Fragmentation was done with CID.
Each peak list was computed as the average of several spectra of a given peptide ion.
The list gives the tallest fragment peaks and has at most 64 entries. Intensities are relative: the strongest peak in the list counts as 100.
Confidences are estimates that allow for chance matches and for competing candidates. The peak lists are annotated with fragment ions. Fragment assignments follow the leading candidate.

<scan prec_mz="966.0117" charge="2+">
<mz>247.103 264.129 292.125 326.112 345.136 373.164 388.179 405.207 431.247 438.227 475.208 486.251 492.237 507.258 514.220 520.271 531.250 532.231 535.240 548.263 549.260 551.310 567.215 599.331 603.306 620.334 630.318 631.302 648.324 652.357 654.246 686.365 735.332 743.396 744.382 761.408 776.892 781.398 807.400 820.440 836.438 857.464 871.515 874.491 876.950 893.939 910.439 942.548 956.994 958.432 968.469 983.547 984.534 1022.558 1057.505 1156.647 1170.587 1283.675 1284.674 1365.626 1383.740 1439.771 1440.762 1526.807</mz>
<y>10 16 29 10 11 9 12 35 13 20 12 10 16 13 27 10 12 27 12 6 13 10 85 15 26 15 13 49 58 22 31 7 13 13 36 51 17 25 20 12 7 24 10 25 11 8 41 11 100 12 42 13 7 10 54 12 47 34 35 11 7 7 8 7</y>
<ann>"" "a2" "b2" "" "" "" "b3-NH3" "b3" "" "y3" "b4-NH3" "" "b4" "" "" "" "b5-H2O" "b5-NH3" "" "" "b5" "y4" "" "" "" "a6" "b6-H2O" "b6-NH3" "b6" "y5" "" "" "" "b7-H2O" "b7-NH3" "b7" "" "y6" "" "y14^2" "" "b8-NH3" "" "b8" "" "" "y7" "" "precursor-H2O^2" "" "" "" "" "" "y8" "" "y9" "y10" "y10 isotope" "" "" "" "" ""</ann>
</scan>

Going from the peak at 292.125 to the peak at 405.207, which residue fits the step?
The interval measures 113.082 and matches leucine or isoleucine (L/I), residue mass 113.084.

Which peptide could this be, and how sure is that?
1) QYISGVILFEETLYQK, secure, 99%

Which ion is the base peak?
At m/z 956.994: precursor-H2O^2, corresponding to the whole peptide after loss of water.